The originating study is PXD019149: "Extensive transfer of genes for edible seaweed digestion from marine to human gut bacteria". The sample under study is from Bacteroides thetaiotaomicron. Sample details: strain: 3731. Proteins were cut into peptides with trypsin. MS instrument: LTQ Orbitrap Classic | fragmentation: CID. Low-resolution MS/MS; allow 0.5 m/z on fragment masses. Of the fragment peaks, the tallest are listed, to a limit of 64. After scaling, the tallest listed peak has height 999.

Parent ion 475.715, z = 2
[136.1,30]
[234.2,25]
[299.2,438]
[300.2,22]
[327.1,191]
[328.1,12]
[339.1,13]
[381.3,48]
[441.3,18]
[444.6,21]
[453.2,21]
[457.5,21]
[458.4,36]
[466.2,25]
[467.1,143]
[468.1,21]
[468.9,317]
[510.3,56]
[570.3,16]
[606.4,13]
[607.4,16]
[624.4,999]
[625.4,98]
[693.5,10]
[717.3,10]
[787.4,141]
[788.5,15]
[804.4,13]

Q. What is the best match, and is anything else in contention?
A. YYNEFSK
How sure: near certain
Not ruled out: none found

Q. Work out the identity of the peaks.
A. 234.2 y2, 381.3 y3, 510.3 y4, 624.4 y5, 787.4 y6, 327.1 b2, 570.3 b4, 717.3 b5, 804.4 b6, 299.2 a2, 625.4 y5 M+1, 788.5 y6 M+1

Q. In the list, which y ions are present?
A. y2, y3, y4, y5 and y6.

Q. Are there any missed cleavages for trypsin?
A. No site was missed.

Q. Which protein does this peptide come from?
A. DUF4890 domain-containing protein (K0H07_01870, A0AAW4Z2D2), residues 132 to 138; the same sequence is also encoded elsewhere (other genes: 6).